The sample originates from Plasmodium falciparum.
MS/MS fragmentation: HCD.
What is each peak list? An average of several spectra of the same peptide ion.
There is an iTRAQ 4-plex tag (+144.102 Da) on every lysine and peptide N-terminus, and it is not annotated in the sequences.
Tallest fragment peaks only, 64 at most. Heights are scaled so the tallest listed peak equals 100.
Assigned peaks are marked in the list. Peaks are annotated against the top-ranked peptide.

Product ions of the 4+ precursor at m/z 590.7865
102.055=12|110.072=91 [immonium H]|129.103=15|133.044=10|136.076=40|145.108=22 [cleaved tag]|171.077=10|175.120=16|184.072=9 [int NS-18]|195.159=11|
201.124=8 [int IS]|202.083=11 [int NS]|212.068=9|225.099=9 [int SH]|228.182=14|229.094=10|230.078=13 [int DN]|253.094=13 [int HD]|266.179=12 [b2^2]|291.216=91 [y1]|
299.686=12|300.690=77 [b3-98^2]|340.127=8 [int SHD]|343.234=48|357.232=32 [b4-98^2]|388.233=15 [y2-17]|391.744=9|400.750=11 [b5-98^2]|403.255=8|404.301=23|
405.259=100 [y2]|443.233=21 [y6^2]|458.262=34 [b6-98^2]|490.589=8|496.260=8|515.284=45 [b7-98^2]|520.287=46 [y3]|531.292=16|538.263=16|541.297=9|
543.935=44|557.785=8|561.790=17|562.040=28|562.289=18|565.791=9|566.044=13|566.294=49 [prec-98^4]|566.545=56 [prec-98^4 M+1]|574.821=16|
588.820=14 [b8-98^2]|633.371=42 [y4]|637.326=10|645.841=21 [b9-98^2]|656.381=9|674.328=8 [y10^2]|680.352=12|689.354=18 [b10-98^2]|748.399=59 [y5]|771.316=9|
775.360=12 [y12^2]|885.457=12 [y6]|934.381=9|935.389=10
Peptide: KNS[Phospho]ISDNFNSHDIDNK
Confidence: 0.99
Could also be: -
Molecular formula: C88[13C]9H155N27[15N]3O36P; Monoisotopic mass: 2359.1171 Da; Intensity explained: 65%; Order taken from the database: K1-N2, S3-I4, S5-D6, N7-S10